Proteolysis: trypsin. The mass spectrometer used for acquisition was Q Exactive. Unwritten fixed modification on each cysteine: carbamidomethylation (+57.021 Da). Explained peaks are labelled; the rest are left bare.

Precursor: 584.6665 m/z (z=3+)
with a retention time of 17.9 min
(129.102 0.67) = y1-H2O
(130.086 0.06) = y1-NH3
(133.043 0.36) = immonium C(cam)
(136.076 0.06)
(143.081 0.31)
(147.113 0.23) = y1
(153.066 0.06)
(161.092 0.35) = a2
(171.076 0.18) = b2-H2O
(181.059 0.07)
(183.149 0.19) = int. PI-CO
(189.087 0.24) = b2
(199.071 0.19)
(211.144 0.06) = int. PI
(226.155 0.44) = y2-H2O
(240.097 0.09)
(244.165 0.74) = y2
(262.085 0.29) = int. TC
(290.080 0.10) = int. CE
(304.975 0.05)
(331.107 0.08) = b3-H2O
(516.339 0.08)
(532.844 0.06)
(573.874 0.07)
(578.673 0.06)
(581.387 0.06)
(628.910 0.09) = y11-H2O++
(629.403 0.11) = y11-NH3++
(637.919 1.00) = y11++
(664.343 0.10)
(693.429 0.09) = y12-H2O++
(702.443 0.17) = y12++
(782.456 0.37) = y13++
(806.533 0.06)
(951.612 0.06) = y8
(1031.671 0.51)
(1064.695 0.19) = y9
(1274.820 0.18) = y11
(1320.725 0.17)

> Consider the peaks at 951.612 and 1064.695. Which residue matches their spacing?
The observed gap, 113.083, agrees with the residue mass of leucine or isoleucine (L/I), 113.084.

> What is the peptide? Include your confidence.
{"STCEPIITRPKPKPK": "high"}

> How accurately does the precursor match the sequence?
By calculation the m/z is 584.6661, which means an error of +0.7 ppm.